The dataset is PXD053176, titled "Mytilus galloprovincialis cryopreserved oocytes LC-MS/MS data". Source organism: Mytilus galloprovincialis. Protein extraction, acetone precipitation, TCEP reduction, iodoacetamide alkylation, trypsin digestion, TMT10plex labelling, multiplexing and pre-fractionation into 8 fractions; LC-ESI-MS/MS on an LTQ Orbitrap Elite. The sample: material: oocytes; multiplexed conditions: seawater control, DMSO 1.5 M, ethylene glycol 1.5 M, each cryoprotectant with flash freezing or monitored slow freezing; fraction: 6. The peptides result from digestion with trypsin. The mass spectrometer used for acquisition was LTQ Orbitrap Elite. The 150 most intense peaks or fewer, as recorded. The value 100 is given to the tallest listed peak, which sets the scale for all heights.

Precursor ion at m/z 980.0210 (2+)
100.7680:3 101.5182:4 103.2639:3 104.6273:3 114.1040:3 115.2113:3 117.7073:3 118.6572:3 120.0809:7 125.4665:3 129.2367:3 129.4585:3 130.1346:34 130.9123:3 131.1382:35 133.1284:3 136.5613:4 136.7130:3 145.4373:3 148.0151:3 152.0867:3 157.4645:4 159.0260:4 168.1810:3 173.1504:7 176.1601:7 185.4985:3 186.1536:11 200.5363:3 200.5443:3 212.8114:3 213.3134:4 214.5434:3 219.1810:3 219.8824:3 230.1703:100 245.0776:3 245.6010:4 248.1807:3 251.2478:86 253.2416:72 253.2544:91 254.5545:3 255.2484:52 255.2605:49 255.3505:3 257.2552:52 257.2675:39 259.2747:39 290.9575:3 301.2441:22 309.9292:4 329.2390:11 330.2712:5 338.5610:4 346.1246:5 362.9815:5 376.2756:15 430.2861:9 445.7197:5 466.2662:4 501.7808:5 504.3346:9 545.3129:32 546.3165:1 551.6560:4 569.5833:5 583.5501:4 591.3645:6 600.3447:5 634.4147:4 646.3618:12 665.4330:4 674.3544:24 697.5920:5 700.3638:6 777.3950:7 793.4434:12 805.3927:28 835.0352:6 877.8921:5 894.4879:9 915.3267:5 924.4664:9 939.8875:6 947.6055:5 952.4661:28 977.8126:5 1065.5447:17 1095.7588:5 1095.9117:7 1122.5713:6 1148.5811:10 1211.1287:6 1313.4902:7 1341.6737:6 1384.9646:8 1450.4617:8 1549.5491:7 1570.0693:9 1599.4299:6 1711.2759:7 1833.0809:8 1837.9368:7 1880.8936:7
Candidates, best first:
- [TMT6plex]-VTDEMFLTAMSQK[TMT6plex]: 99%
PTMs: a TMT 6/10/11-plex tag on the N-terminus and a TMT 6/10/11-plex tag on K13
Chemical formula: C80[13C]8H145N17[15N]2O26S2
Monoisotopic mass: 1958.0259 Da
Mass error: +0.8 ppm
Share of listed intensity explained: 34%
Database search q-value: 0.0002
Peak labels: 230.1703 = tag ion; 131.1382 = reporter ion; 130.1346 = reporter ion; 545.3129 = b3; 805.3927 = b5; 952.4661 = b6; 674.3544 = b4; 301.2441 = a1; 1065.5447 = b7; 376.2756 = y1; 646.3618 = a4; 793.4434 = y5; 329.2390 = b1; 1148.5811 = b8-18; 924.4664 = a6; 504.3346 = y2; 894.4879 = y6; 430.2861 = b2; 120.0809 = imm F; 591.3645 = y3; 346.1246 = internal TDE; 546.3165 = b3+i